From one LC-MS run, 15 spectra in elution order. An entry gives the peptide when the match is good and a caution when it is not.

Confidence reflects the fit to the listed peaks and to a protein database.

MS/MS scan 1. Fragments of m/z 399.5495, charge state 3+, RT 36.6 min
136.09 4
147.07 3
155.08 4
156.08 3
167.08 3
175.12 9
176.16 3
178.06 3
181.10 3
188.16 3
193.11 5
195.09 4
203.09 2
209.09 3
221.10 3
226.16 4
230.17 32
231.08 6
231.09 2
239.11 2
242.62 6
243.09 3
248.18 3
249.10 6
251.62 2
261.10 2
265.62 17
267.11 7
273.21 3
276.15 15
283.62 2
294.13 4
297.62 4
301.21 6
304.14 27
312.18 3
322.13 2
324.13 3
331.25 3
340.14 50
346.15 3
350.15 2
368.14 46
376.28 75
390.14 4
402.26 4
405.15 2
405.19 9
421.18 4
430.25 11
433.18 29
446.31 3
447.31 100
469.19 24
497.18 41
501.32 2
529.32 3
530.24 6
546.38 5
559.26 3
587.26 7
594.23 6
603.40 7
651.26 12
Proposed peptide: none found
Neutral mass: 1195.627 Da

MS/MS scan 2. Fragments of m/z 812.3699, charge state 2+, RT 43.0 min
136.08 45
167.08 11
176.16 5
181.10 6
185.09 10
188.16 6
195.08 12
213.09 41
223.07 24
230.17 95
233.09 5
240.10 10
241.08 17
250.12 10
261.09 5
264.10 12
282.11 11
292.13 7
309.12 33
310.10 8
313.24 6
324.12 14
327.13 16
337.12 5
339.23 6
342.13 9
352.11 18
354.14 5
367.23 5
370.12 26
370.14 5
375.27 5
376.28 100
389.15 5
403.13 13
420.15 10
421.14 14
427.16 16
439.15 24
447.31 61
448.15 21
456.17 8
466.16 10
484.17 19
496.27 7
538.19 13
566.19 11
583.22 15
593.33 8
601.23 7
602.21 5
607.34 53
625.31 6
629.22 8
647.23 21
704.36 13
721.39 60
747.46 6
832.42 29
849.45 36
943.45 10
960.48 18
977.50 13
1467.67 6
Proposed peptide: no confident match
Neutral mass: 1622.725 Da

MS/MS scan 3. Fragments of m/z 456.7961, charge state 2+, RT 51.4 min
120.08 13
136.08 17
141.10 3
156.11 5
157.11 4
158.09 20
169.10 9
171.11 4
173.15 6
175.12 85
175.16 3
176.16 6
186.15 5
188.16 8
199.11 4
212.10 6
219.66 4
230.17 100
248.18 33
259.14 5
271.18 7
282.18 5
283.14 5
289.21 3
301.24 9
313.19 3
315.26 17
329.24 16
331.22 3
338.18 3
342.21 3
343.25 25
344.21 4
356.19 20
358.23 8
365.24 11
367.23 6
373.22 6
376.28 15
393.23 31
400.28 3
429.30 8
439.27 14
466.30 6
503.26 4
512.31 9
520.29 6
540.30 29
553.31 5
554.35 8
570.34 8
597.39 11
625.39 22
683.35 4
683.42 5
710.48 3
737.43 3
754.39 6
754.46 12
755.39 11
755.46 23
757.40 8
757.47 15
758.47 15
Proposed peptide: none found
Neutral mass: 911.578 Da

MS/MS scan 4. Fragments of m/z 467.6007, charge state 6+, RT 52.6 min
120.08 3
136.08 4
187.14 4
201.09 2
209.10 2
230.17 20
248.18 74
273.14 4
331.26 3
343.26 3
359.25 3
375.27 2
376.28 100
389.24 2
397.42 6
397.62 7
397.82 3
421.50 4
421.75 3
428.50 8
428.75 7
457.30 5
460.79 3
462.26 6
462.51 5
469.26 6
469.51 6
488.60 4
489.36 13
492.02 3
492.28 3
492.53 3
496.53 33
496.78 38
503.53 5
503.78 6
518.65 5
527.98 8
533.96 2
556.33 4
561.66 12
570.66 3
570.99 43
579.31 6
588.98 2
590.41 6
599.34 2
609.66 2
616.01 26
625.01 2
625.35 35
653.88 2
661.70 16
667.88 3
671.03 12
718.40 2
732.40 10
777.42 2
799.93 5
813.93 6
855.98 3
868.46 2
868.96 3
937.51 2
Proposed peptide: no reliable match
Neutral mass: 2799.561 Da

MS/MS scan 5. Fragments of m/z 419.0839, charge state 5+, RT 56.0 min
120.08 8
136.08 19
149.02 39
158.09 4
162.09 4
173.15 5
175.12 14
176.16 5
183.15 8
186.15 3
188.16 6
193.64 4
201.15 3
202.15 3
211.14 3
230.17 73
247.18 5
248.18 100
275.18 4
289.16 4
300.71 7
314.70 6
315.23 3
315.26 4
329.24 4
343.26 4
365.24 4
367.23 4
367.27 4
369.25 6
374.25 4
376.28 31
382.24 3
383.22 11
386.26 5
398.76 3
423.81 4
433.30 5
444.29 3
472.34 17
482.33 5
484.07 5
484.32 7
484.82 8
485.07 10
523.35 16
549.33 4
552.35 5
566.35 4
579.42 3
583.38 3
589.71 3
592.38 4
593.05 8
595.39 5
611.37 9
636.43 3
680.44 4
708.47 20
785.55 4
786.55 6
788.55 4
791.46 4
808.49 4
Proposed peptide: [TMT6plex]-RLEYK[TMT6plex]PIK[TMT6plex]K[TMT6plex], probability 95%
Backbone bonds with an ion: 7 of 8
Neutral mass: 2090.383 Da
Assignments: 376.28 [y1], 367.27 [y2++], 423.81 [y3++], 472.34 [y4++], 315.23 [y4+++], 193.64 [b1++], 314.70 [b3++], 791.46 [b4], 482.33 [b2-NH3], 611.37 [b3-NH3], 566.35 [b5-NH3++], 136.08 [imm. Y], 230.17 [cleaved tag]

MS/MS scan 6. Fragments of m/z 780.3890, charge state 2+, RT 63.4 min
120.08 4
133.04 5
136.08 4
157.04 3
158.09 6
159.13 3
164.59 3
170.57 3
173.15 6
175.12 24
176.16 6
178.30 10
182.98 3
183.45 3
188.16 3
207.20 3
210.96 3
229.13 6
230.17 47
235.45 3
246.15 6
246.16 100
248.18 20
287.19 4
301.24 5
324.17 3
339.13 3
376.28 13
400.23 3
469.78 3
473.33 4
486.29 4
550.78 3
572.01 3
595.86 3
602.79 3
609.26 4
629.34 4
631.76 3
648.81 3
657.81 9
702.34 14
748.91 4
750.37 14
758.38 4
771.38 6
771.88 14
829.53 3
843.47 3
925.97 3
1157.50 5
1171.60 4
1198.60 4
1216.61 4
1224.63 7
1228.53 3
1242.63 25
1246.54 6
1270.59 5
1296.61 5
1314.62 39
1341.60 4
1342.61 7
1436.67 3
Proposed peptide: not identified
Neutral mass: 1558.763 Da

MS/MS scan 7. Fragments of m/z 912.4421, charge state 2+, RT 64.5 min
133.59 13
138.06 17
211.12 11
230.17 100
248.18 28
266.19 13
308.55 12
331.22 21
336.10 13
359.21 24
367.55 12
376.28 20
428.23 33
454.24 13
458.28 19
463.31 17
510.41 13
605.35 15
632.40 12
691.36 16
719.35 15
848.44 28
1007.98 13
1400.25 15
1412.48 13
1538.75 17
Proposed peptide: unknown
Neutral mass: 1822.870 Da

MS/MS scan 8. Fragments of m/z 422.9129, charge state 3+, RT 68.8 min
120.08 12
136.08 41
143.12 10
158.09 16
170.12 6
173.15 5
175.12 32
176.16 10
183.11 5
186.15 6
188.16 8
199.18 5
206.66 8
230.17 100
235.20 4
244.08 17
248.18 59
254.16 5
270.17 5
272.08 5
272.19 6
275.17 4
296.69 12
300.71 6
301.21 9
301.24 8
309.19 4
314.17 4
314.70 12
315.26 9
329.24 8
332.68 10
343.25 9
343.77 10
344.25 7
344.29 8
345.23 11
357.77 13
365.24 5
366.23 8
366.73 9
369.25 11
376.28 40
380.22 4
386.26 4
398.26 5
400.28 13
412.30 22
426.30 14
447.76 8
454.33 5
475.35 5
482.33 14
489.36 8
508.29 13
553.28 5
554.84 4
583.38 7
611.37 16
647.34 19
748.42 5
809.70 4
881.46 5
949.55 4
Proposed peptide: [TMT6plex]-RLEMYGIR, probability 80%; alternatively something unlisted, probability 20%
Neutral mass: 1265.717 Da
Assignments: 175.12 [y1], 345.23 [y3], 508.29 [y4], 881.46 [y7], 314.70 [b3++], 380.22 [b4++], 158.09 [y1-NH3], 482.33 [b2-NH3], 611.37 [b3-NH3], 136.08 [imm. Y], 230.17 [cleaved tag]

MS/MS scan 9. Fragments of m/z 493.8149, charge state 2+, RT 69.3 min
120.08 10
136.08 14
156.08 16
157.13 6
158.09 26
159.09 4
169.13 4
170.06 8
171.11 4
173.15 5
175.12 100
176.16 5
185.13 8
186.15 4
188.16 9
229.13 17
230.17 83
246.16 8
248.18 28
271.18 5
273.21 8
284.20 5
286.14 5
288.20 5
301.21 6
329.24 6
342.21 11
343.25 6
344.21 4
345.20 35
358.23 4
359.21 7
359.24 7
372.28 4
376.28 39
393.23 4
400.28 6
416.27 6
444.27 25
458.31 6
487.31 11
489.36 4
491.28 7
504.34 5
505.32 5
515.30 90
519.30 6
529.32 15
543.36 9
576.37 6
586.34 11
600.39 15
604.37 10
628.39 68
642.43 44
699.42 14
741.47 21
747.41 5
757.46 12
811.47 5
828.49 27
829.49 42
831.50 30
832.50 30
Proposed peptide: [TMT6plex]-DVAILAR, probability 80%; alternatively something unlisted, probability 20%
Neutral mass: 985.615 Da
Assignments: 175.12 [y1], 246.16 [y2], 359.24 [y3], 543.36 [y5], 642.43 [y6], 345.20 [b1], 444.27 [b2], 515.30 [b3], 628.39 [b4], 741.47 [b5], 158.09 [y1-NH3], 229.13 [y2-NH3], 342.21 [y3-NH3], 416.27 [a2], 487.31 [a3], 600.39 [a4], 157.13 [internal AI-CO], 171.11 [internal VA], 185.13 [internal AI], 284.20 [internal VAI], 230.17 [cleaved tag]

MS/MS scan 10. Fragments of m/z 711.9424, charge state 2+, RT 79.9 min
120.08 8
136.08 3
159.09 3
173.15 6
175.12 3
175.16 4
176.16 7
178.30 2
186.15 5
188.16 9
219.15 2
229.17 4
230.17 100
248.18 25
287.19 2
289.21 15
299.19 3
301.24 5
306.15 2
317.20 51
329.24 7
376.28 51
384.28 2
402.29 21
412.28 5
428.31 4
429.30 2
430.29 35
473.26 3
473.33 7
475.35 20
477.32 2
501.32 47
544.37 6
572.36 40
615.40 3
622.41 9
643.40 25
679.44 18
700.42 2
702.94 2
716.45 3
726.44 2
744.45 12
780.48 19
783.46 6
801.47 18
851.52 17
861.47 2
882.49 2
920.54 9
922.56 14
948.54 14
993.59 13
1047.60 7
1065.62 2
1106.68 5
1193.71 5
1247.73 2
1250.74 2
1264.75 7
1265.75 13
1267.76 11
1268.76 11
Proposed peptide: [TMT6plex]-VVLGTSNFK[TMT6plex], probability 30%; alternatively something unlisted, probability 70%
Neutral mass: 1421.870 Da
Assignments: 376.28 [y1], 882.49 [y6], 329.24 [b1], 428.31 [b2], 1047.60 [b8], 301.24 [a1], 702.94 [prec-H2O++], 120.08 [imm. F], 230.17 [cleaved tag]

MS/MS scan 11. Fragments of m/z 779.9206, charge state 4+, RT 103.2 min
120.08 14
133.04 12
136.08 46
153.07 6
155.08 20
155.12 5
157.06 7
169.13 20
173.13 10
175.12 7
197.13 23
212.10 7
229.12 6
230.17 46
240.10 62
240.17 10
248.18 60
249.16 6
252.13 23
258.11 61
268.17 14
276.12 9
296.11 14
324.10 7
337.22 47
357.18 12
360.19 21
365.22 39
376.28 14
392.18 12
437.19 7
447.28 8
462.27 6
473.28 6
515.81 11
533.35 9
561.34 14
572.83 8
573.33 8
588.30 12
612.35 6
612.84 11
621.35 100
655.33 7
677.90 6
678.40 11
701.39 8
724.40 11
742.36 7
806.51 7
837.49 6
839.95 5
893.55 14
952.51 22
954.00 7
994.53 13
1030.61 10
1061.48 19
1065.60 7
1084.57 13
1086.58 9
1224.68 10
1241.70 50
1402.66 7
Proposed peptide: none found
Neutral mass: 3115.653 Da

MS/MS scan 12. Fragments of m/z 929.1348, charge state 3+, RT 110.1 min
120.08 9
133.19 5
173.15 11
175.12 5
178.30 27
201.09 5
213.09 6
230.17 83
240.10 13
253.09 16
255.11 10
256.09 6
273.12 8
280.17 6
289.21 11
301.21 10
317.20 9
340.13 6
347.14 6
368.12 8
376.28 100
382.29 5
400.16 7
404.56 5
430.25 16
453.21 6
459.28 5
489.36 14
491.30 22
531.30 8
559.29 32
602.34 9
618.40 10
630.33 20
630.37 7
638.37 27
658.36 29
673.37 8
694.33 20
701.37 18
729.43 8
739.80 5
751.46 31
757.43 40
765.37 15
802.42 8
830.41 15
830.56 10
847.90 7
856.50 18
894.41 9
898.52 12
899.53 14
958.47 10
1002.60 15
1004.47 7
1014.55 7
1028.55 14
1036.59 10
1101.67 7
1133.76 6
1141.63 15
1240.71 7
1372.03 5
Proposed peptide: unidentified
Neutral mass: 2784.383 Da

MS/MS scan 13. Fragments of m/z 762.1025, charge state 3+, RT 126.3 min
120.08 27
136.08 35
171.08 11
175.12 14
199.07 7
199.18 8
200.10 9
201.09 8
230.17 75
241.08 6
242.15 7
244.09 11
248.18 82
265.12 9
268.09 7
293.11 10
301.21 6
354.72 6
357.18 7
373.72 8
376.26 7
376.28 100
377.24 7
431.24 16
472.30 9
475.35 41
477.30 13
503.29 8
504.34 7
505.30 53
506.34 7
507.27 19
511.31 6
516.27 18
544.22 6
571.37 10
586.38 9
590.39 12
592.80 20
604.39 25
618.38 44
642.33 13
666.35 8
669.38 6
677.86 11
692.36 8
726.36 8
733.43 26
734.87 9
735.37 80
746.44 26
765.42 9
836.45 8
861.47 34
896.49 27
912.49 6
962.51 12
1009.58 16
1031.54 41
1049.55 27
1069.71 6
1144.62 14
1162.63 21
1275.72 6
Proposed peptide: unknown
Neutral mass: 2283.286 Da

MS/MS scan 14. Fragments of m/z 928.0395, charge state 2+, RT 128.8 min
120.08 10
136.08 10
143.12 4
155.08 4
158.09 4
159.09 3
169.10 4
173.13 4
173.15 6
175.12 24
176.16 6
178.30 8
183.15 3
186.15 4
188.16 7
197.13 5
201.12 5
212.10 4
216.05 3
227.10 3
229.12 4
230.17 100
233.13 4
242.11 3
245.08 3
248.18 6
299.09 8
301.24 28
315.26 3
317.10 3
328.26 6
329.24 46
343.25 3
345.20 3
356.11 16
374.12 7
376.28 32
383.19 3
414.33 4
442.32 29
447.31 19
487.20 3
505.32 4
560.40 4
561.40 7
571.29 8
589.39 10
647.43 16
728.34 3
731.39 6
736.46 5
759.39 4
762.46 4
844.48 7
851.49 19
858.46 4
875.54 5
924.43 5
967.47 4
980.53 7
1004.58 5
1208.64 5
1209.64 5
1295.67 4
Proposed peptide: no confident match
Neutral mass: 1854.064 Da

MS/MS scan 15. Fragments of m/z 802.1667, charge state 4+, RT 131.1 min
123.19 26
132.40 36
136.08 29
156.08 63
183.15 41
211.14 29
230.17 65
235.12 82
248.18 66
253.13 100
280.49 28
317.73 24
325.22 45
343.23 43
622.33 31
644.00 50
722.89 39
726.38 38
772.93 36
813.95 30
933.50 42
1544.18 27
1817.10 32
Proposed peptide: unassigned
Neutral mass: 3204.638 Da

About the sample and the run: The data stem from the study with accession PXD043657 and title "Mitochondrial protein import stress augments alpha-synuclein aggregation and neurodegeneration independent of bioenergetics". The sample was sourced from Mus musculus. Sample details: material: spinal cord, Triton X-100 insoluble fraction; extract: 0.5% Triton X-100 insoluble fraction. The protease here was trypsin. Spectra from Orbitrap Fusion Lumos.